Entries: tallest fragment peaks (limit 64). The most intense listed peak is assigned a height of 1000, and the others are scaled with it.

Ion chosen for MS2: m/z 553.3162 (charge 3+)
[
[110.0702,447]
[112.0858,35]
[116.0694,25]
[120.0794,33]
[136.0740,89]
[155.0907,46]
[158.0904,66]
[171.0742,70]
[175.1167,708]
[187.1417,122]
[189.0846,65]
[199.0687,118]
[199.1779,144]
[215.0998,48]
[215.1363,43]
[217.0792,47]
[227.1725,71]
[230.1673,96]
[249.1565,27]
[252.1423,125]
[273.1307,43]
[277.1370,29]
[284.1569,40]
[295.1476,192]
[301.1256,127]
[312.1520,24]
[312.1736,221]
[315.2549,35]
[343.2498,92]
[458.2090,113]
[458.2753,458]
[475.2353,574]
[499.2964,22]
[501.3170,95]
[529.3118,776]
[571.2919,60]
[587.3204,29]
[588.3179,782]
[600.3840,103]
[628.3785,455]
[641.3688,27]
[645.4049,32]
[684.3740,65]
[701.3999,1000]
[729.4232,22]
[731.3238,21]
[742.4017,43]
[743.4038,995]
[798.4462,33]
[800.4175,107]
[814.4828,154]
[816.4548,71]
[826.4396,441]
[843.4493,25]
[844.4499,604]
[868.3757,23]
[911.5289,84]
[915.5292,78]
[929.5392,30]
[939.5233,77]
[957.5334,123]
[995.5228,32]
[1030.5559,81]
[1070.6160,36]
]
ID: (tmt)-LDAVDTILLYHR
Est. probability: 99%
Mods: a TMT 6/10/11-plex tag on the N-terminus | Error: -8.1 ppm | Share of listed intensity explained: 92% | Cleavages seen: 11 of 11 | Source protein: E3 ubiquitin-protein ligase HECTD3 (NEMVEDRAFT_v1g100379, A7S172) | Protein positions: 228-239 | Species: Nematostella vectensis
Peak annotations: Imm-H (110.0702) | Imm-R-17 (112.0858) | Imm-Y (136.0740) | y1-17 (158.0904) | y1 (175.1167) | int(TI-28) (187.1417) | int(DT-28) (189.0846) | int(DT-18) (199.0687) | int(IL-28) (199.1779) | int(VD) (215.0998) | int(TI) (215.1363) | int(DT) (217.0792) | int(IL) (227.1725) | whole tag (230.1673) | int(YH-28) (273.1307) | y2-17 (295.1476) | int(YH) (301.1256) | y2 (312.1736) | a1 (315.2549) | b1 (343.2498) | y3-17 (458.2090) | b2 (458.2753) | y3 (475.2353) | a3 (501.3170) | b3 (529.3118) | y4-17 (571.2919) | y4 (588.3179) | a4 (600.3840) | b4 (628.3785) | y5-17 (684.3740) | y5 (701.3999) | b5 (743.4038) | y6 (814.4828) | a6 (816.4548) | b6-18 (826.4396) | b6 (844.4499) | y7 (915.5292) | a7 (929.5392) | b7-18 (939.5233) | b7 (957.5334) | y8 (1030.5559) | b8 (1070.6160)

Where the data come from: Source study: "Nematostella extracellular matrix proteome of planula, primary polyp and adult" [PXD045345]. Sample organism: Nematostella vectensis. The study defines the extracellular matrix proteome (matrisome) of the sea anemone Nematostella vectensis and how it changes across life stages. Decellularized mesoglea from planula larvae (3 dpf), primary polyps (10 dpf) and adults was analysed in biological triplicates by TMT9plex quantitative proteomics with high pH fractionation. The sample: material: decellularized mesoglea (extracellular matrix). Digestion enzyme: trypsin. Acquisition instrument: Q Exactive.